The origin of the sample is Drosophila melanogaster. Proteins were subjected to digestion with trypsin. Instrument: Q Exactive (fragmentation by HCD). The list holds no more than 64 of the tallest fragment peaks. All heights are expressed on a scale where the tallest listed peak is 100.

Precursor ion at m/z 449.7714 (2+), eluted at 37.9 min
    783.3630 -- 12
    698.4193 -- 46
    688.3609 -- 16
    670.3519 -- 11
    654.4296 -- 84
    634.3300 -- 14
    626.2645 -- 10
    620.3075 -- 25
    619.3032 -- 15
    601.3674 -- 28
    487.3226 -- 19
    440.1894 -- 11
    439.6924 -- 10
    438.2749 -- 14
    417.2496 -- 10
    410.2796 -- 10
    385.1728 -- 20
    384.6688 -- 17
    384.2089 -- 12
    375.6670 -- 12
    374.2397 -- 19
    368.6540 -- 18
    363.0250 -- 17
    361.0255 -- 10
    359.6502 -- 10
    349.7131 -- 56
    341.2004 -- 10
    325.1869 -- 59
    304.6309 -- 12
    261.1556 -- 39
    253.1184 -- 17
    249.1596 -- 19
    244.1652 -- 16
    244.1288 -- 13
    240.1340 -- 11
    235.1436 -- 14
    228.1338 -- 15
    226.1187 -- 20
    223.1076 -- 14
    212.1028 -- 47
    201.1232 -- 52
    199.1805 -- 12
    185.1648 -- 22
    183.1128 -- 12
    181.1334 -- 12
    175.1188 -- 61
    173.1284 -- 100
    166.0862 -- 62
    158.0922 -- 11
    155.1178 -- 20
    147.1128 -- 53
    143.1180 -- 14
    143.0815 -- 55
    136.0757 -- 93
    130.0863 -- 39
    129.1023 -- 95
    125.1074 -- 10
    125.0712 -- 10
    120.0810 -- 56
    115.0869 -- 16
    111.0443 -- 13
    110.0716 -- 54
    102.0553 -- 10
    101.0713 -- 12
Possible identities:
* LSPNLINK, probability 0.99
Modifications: none; Monoisotopic mass: 897.5284 Da; Precursor error: -0.1 ppm; Explained intensity: 38%; Backbone bonds with an ion: 6 of 7; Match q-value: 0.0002; Protein match: Dosage compensation regulator mle (mle, P24785); Location: 267-274; Organism: Drosophila melanogaster; Order not shown by the fragments: L1-S2
Explained peaks:
    783.3630 -- 12 n/a
    698.4193 -- 46 y6
    688.3609 -- 16 n/a
    670.3519 -- 11 n/a
    654.4296 -- 84 n/a
    634.3300 -- 14 n/a
    626.2645 -- 10 n/a
    620.3075 -- 25 n/a
    619.3032 -- 15 n/a
    601.3674 -- 28 y5
    487.3226 -- 19 y4
    440.1894 -- 11 n/a
    439.6924 -- 10 n/a
    438.2749 -- 14 n/a
    417.2496 -- 10 n/a
    410.2796 -- 10 n/a
    385.1728 -- 20 n/a
    384.6688 -- 17 n/a
    384.2089 -- 12 n/a
    375.6670 -- 12 n/a
    374.2397 -- 19 y3
    368.6540 -- 18 n/a
    363.0250 -- 17 n/a
    361.0255 -- 10 n/a
    359.6502 -- 10 n/a
    349.7131 -- 56 y6^2+
    341.2004 -- 10 y6-17^2+
    325.1869 -- 59 int. PNL
    304.6309 -- 12 n/a
    261.1556 -- 39 y2
    253.1184 -- 17 n/a
    249.1596 -- 19 n/a
    244.1652 -- 16 y4^2+
    244.1288 -- 13 y2-17
    240.1340 -- 11 n/a
    235.1436 -- 14 n/a
    228.1338 -- 15 n/a
    226.1187 -- 20 n/a
    223.1076 -- 14 n/a
    212.1028 -- 47 n/a
    201.1232 -- 52 b2
    199.1805 -- 12 n/a
    185.1648 -- 22 n/a
    183.1128 -- 12 b2-18
    181.1334 -- 12 n/a
    175.1188 -- 61 n/a
    173.1284 -- 100 a2
    166.0862 -- 62 n/a
    158.0922 -- 11 n/a
    155.1178 -- 20 n/a
    147.1128 -- 53 y1
    143.1180 -- 14 n/a
    143.0815 -- 55 n/a
    136.0757 -- 93 n/a
    130.0863 -- 39 y1-17
    129.1023 -- 95 y1-18
    125.1074 -- 10 n/a
    125.0712 -- 10 n/a
    120.0810 -- 56 n/a
    115.0869 -- 16 n/a
    111.0443 -- 13 n/a
    110.0716 -- 54 n/a
    102.0553 -- 10 n/a
    101.0713 -- 12 n/a